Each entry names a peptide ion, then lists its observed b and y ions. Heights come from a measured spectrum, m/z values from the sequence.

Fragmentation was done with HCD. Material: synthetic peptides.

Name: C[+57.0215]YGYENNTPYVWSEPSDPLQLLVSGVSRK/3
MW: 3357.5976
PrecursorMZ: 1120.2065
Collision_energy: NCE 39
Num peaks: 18
147.113 8 y1
324.101 30 b2
381.123 74 b3
390.246 7 y3
544.186 8 b4
546.336 10 y5
633.368 48 y6
648.904 6 y12^2
673.229 6 b5
732.436 43 y7
798.459 5 y15^2
845.520 45 y8
958.604 36 y9
1002.362 5 b8
1086.663 18 y10
1296.800 100 y12
1498.859 5 y14
1595.911 34 y15

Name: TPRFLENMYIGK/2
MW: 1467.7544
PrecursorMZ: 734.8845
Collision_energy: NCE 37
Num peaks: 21
147.113 27 y1
199.108 2 b2
204.134 100 y2
317.218 24 y3
355.209 4 b3
372.706 3 b6^2
429.727 13 b7^2
480.282 6 y4
495.247 6 b8^2
502.277 2 b4
611.322 2 y5
615.361 4 b5
684.361 2 y11^2
725.365 2 y6
744.404 19 b6
858.447 71 b7
989.487 64 b8
1114.560 2 y9
1152.551 44 b9
1265.635 5 b10
1322.656 3 b11

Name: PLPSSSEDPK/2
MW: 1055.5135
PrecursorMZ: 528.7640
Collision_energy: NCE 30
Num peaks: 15
147.113 8 y1
211.144 47 b2
244.166 65 y2
308.197 1 b3
359.193 2 y3
395.229 1 b4
423.696 50 y8^2
480.238 4 y9^2
575.267 2 y5
662.299 6 y6
698.336 1 b7
749.331 8 y7
813.362 9 b8
846.384 100 y8
959.468 4 y9

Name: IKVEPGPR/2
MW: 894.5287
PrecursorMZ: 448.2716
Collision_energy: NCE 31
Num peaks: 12
175.119 1 y1
213.627 1 y4^2
242.186 12 b2
272.172 1 y2
329.193 2 y3
341.255 6 b3
391.730 32 y7^2
426.246 63 y4
470.297 1 b4
555.289 25 y5
654.357 100 y6
782.452 11 y7

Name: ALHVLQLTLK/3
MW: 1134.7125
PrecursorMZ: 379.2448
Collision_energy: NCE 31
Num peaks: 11
147.113 70 y1
185.128 45 b2
260.197 48 y2
322.187 100 b3
361.245 69 y3
421.256 65 b4
474.329 64 y4
476.303 22 y8^2
534.340 55 b5
602.387 11 y5
662.398 15 b6

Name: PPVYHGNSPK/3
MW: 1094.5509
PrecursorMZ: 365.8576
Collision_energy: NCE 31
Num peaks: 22
147.113 19 y1
195.113 4 b2
244.166 58 y2
294.181 12 b3
297.655 17 b5^2
320.164 44 y6^2
326.166 7 b6^2
331.198 19 y3
383.188 25 b7^2
401.696 50 y7^2
426.704 37 b8^2
445.241 8 y4
451.230 30 y8^2
457.245 36 b4
499.756 100 y9^2
502.262 88 y5
594.303 3 b5
639.321 65 y6
765.368 3 b7
802.384 96 y7
852.400 5 b8
901.453 23 y8

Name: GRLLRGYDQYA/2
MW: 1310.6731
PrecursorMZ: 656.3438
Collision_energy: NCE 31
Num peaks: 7
214.130 3 b2
253.118 4 y2
466.259 100 b8^2
530.288 8 b9^2
611.820 4 b10^2
985.474 4 y8
1098.558 6 y9

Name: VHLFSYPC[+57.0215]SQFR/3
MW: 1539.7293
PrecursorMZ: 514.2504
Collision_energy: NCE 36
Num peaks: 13
175.119 21 y1
237.135 67 b2
322.187 13 y2
349.158 3 y5^2
350.219 54 b3
397.684 41 y6^2
450.246 13 y3
497.287 9 b4
537.278 83 y4
584.319 20 b5
697.309 100 y5
747.382 17 b6
794.361 92 y6

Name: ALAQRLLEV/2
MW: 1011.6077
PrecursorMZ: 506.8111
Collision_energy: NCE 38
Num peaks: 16
118.086 15 y1
185.128 31 b2
247.129 3 y2
256.166 3 b3
270.666 2 b5^2
327.208 1 b6^2
360.213 1 y3
384.224 1 b4
540.325 23 b5
629.398 9 y5
653.409 18 b6
757.457 21 y6
766.493 13 b7
828.494 100 y7
895.536 11 b8
941.578 4 y8